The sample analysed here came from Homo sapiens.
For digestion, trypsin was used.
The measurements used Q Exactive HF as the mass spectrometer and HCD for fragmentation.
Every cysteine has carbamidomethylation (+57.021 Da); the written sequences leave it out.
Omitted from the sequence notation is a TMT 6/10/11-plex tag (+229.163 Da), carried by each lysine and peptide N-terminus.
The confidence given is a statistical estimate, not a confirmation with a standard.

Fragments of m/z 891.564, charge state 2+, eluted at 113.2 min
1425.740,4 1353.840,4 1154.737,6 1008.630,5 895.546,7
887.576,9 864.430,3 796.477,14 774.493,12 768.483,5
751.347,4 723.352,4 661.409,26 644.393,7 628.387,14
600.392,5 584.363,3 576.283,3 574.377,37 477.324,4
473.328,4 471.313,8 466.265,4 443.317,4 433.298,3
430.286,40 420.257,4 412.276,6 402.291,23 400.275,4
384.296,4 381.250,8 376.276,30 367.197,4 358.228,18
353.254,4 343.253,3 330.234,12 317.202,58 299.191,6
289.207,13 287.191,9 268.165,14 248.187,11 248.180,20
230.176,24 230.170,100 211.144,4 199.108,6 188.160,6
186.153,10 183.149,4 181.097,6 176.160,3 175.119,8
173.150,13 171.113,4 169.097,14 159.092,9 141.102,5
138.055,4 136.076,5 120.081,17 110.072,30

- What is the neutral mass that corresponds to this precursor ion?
  Multiplying (m/z − 1.00728) by 2 gives a neutral mass of 1781.113 Da.

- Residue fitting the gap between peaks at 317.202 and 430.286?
  The match is leucine or isoleucine (L/I): gap 113.084, residue mass 113.084.

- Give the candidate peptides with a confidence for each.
    SLPTPAVLLSPTK (secure, 99%)

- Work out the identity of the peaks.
  141.10  internal-PA-CO
169.10  internal-PA
171.11  internal-AV
181.10  internal-PT-H2O
183.15  internal-LP-CO
199.11  internal-PT
211.14  internal-LP
230.17  whole tag
268.17  internal-PAV
289.21  a1
317.20  b1
367.20  internal-PTPA
376.28  y1
381.25  internal-PAVL
402.29  a2
412.28  b2-H2O
430.29  b2
466.27  internal-PTPAV
477.32  y2
574.38  y3
600.39  a4
628.39  b4
661.41  y4
768.48  a6
774.49  y5
796.48  b6
887.58  y6
895.55  b7
1008.63  b8
1154.74  y9

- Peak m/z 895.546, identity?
  Identity of m/z 895.546: b7 - the first 7 residues (SLPTPAV), charge 1+.